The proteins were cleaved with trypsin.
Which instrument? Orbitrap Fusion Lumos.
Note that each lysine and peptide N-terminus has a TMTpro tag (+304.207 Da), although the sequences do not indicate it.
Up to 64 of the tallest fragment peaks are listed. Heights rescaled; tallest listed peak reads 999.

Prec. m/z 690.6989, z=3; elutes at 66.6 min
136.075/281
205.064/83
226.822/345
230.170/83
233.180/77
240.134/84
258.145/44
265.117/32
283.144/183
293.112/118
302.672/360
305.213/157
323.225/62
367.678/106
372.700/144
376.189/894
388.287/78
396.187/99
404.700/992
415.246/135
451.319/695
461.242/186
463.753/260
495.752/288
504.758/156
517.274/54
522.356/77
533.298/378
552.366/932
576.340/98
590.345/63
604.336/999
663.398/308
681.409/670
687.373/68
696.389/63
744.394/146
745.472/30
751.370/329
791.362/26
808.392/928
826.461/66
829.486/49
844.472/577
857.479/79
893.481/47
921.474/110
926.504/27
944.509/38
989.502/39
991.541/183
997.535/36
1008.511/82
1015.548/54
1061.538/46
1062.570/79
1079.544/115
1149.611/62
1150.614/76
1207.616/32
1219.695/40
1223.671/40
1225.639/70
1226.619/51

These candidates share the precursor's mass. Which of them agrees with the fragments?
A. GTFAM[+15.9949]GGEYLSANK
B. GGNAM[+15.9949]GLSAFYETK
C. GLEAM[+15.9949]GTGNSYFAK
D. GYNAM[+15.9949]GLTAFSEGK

B, i.e. GGNAM[+15.9949]GLSAFYETK.

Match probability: 99%
Peaks accounted for:
- 136.08: imm Y
- 205.06: internal-M[+15.9949]G
- 240.13: internal-GLS-H2O
- 258.15: internal-GLS
- 265.12: internal-YE-CO
- 293.11: internal-YE
- 305.21: tag ion
- 451.32: y1
- 533.30: b3
- 552.37: y2
- 576.34: a4
- 604.34: b4
- 663.40: y3-H2O
- 681.41: y3
- 687.37: b5-CH4SO
- 744.39: b6-CH4SO
- 751.37: b5
- 791.36: b6-NH3
- 808.39: b6
- 826.46: y4-H2O
- 844.47: y4
- 857.48: b7-CH4SO
- 893.48: a7
- 921.47: b7
- 944.51: b8-CH4SO
- 991.54: y5
- 1008.51: b8
- 1015.55: b9-CH4SO
- 1061.54: b9-H2O
- 1062.57: y6
- 1079.54: b9
- 1149.61: y7
- 1150.61: y7 M+1
- 1226.62: b10